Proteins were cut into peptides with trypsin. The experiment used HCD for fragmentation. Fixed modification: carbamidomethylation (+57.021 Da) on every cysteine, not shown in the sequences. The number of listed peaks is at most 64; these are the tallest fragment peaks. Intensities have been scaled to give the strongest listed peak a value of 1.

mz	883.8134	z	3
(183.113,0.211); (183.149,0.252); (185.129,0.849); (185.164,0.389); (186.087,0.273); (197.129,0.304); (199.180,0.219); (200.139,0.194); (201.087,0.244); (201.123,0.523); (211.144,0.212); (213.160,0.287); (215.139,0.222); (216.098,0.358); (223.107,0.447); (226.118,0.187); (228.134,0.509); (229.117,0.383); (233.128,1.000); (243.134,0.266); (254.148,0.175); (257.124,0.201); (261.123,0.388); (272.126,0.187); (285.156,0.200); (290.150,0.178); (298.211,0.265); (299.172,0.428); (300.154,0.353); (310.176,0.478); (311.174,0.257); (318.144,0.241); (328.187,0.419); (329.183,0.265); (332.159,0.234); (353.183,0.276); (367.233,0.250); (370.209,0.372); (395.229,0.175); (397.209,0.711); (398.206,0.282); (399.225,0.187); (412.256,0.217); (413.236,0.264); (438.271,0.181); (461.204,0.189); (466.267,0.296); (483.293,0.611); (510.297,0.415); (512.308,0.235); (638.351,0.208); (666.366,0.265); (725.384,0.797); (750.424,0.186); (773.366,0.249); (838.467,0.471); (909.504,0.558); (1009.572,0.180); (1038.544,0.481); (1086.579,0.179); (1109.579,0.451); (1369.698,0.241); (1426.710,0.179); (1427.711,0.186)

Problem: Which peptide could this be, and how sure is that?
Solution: ALLNAIGNLELTGPYAEALSQLSYK, 0.99

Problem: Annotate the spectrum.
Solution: b2+ at 185.129, y6+ at 725.384, y3+ at 397.209, b5+ at 483.293, y8+ at 909.504, y9+ at 1038.544, y2+ at 310.176, y7+ at 838.467, y10+ at 1109.579, int(LNA) at 299.172, y4+ at 510.297, b5-NH3+ at 466.267, b3+ at 298.211, int(LSQ) at 329.183, int(LSQ-H2O) at 311.174, int(GPY) at 318.144, y12+ at 1369.698, int(PYA) at 332.159, b4+ at 412.256, y5+ at 638.351, int(IGN) at 285.156, int(PYAE) at 461.204, int(AEA) at 272.126, y13+ M+1 at 1427.711, b10+ at 1009.572, y13+ at 1426.710, b4-NH3+ at 395.229

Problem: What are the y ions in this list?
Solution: y2, y3, y4, y5, y6, y7, y8, y9, y10, y12 and y13.

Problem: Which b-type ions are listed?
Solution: b2, b3, b4, b5 and b10.

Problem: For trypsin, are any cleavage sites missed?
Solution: None were missed.